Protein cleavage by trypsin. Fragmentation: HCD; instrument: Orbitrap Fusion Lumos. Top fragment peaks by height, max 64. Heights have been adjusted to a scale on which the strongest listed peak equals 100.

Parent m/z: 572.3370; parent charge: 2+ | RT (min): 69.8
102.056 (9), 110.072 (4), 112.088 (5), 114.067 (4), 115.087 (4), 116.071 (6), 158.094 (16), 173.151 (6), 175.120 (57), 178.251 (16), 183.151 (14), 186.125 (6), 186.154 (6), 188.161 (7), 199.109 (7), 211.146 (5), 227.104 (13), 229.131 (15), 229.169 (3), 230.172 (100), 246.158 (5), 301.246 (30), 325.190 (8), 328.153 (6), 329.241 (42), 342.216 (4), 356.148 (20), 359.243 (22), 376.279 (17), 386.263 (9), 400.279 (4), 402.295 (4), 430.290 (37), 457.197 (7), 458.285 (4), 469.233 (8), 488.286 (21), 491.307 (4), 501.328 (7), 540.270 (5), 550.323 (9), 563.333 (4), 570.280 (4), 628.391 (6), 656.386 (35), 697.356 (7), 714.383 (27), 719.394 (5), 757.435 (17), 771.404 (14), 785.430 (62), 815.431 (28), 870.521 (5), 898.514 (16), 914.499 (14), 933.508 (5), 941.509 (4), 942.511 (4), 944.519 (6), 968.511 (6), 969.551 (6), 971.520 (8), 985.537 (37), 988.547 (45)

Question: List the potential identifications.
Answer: [TMT6plex]-VTPEELAR (very strong)

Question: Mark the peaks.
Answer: 102.056 Imm-E; 112.088 Imm-R-NH3; 158.094 y1-NH3; 175.120 y1; 199.109 int(TP); 227.104 int(PE); 229.131 y2-NH3; 230.172 cleaved tag; 246.158 y2; 301.246 a1; 328.153 int(TPE); 329.241 b1; 342.216 y3-NH3; 356.148 int(PEE); 359.243 y3; 402.295 a2; 430.290 b2; 457.197 int(TPEE); 469.233 int(PEEL); 488.286 y4; 540.270 int(PEELA); 563.333 p-H2O^2; 628.391 a4; 656.386 b4; 697.356 y6-NH3; 714.383 y6; 757.435 a5; 785.430 b5; 815.431 y7; 870.521 a6; 898.514 b6; 969.551 b7